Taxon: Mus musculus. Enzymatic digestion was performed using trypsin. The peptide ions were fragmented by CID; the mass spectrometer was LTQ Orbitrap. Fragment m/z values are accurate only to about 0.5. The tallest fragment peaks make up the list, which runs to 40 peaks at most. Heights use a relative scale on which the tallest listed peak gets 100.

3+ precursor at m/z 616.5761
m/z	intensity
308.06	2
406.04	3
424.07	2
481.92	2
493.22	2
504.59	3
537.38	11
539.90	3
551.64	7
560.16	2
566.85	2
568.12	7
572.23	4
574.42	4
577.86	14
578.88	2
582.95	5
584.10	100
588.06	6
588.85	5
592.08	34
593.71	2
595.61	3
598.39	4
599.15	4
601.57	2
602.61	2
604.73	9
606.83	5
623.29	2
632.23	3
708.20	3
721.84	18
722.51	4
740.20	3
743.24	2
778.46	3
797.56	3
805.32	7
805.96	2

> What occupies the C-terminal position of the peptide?
Arginine, written R.

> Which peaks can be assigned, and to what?
584.10: precursor-H3PO4+++
592.08: y10++
721.84: y12++
537.38: y13+++
568.12: b5-H3PO4
805.32: y13++
574.42: y5
632.23: b11-H3PO4++
406.04: b3
308.06: b3-H3PO4

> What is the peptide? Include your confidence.
S(+79.97)AS(+79.97)PYPTHC(+57.02)LSSPQR (confident)

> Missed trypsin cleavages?
No missed cleavages.

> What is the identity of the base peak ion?
m/z 584.10 is labelled precursor-H3PO4+++, which refers to the whole peptide after loss of phosphoric acid.

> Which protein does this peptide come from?
Zinc finger CCCH domain-containing protein 13 (Zc3h13, E9Q784), residues 369 to 383.

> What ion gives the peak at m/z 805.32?
The ion y13++ accounts for m/z 805.32: the last 13 residues (SPYPTHCLSSPQR), charge 2+.